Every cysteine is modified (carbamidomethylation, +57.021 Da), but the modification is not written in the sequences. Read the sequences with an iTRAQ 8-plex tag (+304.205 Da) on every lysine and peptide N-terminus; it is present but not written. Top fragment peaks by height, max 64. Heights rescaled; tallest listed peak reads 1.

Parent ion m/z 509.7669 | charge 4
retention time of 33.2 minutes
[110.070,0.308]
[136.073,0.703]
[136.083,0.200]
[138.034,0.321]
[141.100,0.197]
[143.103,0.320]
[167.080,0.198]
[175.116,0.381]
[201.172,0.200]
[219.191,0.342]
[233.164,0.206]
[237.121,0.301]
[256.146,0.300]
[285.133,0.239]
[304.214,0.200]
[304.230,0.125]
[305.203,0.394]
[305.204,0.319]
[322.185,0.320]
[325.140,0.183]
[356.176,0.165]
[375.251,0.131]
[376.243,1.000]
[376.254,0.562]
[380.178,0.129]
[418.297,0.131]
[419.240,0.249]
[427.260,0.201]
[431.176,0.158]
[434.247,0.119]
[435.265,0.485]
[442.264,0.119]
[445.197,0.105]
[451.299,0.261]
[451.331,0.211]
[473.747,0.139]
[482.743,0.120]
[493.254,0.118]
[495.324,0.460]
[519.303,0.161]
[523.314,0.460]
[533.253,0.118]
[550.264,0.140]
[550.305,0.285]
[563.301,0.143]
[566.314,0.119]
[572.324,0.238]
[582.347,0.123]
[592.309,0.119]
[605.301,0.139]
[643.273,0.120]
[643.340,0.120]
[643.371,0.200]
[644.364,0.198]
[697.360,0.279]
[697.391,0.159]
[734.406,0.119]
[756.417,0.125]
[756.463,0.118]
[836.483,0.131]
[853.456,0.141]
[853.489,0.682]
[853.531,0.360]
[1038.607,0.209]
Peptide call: AFPNTYGQPLAHFLR, probability 99%
PTMs: only the fixed ones
Theoretical neutral mass: 2035.0946 Da
Error: -27.5 ppm
Cleavages seen: 9 of 14
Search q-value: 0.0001
Precursor neutral mass: 2035.038 Da
Marked peaks:
- 175.116: y1
- 435.265: y3
- 572.324: y4
- 643.371: y5
- 322.185: y5++
- 756.463: y6
- 853.489: y7
- 427.260: y7++
- 376.254: b1
- 523.314: b2
- 734.406: b4
- 836.483: y7-NH3
- 643.340: y11-NH3++
- 495.324: a2
- 419.240: int. PLAH
- 110.070: imm H
- 136.073: imm Y

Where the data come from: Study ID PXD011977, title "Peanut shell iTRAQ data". Derived from Arachis hypogaea. The sample: run type: fraction series; material: shell; extract: high-pH reversed-phase peptide fraction; itraq channels: mixed treatment conditions. The peptides result from digestion with trypsin. Instrument: TripleTOF 5600.